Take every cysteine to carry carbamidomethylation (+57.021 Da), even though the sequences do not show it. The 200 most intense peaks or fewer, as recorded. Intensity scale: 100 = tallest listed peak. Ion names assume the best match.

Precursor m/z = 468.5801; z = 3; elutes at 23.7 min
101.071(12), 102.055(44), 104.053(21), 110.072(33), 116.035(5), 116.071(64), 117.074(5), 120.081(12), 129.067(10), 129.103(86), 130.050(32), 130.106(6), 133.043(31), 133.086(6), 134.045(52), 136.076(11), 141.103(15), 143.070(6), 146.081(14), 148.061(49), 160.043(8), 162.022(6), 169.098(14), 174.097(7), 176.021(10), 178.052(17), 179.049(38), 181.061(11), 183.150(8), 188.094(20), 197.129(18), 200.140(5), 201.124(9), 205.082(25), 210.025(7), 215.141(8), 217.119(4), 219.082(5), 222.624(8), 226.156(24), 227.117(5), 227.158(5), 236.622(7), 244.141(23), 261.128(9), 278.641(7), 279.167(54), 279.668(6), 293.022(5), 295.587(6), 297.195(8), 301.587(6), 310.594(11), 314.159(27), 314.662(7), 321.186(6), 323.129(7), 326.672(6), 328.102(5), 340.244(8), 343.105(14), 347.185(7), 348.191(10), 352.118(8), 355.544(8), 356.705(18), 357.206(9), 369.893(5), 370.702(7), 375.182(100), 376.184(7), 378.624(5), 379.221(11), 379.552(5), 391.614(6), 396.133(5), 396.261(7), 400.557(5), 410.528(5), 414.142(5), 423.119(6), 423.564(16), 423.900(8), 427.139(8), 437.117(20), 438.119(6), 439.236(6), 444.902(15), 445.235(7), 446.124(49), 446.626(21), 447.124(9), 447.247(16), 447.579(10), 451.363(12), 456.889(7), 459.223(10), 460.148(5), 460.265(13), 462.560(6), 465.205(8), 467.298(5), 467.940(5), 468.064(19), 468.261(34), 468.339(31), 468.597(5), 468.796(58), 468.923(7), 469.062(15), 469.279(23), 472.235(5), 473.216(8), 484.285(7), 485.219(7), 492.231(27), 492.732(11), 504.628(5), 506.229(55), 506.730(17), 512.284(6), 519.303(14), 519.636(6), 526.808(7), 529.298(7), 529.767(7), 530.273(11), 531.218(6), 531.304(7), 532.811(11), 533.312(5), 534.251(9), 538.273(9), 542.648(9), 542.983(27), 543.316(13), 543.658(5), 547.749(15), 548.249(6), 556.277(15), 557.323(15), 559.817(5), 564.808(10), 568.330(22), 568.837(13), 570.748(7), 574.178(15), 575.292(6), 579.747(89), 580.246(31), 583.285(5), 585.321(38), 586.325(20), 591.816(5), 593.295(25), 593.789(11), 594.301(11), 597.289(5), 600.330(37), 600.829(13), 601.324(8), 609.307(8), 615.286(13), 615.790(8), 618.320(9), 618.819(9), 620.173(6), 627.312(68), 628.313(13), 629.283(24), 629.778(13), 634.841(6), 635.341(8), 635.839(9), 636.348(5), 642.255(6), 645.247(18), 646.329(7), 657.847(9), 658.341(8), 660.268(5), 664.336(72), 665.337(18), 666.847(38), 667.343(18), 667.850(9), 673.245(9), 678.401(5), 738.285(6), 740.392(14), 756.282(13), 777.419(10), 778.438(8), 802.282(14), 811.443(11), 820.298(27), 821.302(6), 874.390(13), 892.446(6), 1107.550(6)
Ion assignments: y1 +D at 134.045, y2 +A at 205.082, y3 +M(+15.99) at 352.118, y4 +I at 465.205, y5 +K at 593.295, y6 +A at 664.336, y7 +L at 777.419, y8 +D at 892.446, y11++ +KSQ at 618.320, y12++ +P at 666.847, y12+++ at 444.902, b2 +AP at 169.098, b3 +K at 297.195, b5 +SQ at 512.284, b6 +D at 627.312, b6++ at 314.159, b7 +L at 740.392, b7++ at 370.702, b10++ +AKI at 526.808, b11++ +M(+15.99) at 600.330, y1-H2O at 116.035, y5-CH4SO at 529.298, y5-H2O at 575.292, y6-H2O at 646.329, y11-CH4SO++ at 586.325, y12-H2O++ at 657.847, b6-H2O at 609.307, b11-NH3++ at 591.816, a2 at 141.103, a5 at 484.285, parent-CH4SO+++ at 447.247, int KSQD at 459.223, int PKSQD at 556.277, imm(Q) at 101.071, imm(M) at 104.053, b6++ isotope at 314.662, y12+++ isotope at 445.235, parent-CH4SO+++ isotope at 447.579, y5 isotope at 594.301, b11++ isotope at 600.829, y11++ isotope at 618.819, b6 isotope at 628.313, y6 isotope at 665.337, y12++ isotope at 667.343, y12++ 2nd isotope at 667.850
Peptide: APKSQDLAKIM(+15.99)AD
Certainty: 99%
Mods: oxidation on M11; Elemental formula: C59H102N16O21S; Calculated monoisotopic mass: 1402.7126 Da; Share of listed intensity explained: 25%; Protein: Keratin, type I cytoskeletal 18 (KRT18, P05783); Location: 239-251; Protein's organism: Homo sapiens; Stretches of unproven order: S4-Q5

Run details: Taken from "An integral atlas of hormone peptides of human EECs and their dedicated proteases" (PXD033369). Taxonomy: Homo sapiens. Recorded for this sample: genotype: wild type. Data were acquired on peptides that had not been treated with a protease. For these measurements the instrument was Orbitrap Exploris 480.